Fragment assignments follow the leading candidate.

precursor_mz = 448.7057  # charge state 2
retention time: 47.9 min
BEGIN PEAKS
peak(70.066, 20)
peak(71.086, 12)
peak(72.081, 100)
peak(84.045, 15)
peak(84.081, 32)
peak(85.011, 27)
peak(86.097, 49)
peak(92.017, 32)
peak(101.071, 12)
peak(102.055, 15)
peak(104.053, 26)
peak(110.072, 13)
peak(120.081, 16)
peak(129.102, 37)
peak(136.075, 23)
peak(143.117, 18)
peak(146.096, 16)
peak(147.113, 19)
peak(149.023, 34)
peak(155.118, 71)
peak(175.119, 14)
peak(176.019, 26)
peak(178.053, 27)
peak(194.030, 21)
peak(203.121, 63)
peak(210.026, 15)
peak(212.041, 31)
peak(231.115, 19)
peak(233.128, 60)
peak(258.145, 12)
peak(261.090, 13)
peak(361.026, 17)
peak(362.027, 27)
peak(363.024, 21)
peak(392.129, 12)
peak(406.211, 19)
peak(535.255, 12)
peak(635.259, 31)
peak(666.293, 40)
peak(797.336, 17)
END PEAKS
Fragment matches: 147.11 (y1 +K), 406.21 (y3 +MQ), 535.26 (y4 +E), 666.29 (y5 +M), 797.34 (y6 +M), 231.12 (b2 +VM), 129.10 (y1-H2O), 258.15 (y2-NH3), 203.12 (a2), 392.13 (internal-MME), 72.08 (Imm-V), 84.05 (Imm-E-H2O), 84.08 (Imm-K-NH3), 101.07 (Imm-Q), 102.06 (Imm-E), 104.05 (Imm-M)
Best hit: VMMEMQK 99%
Molecular formula: C36H65N9O11S3
Monoisotopic mass: 895.3966 Da
Explained intensity: 41%
Bonds covered: 5 of 6
Source protein: Mediator of RNA polymerase II transcription subunit 7 (MED7, Q9GYV9)
Precursor neutral mass: 895.397 Da

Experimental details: Source organism: Drosophila melanogaster. Experimental condition: material: whole adult flies; extract: anti-GFP immunoprecipitate. The peptides result from digestion with trypsin. Spectrometer: Q Exactive.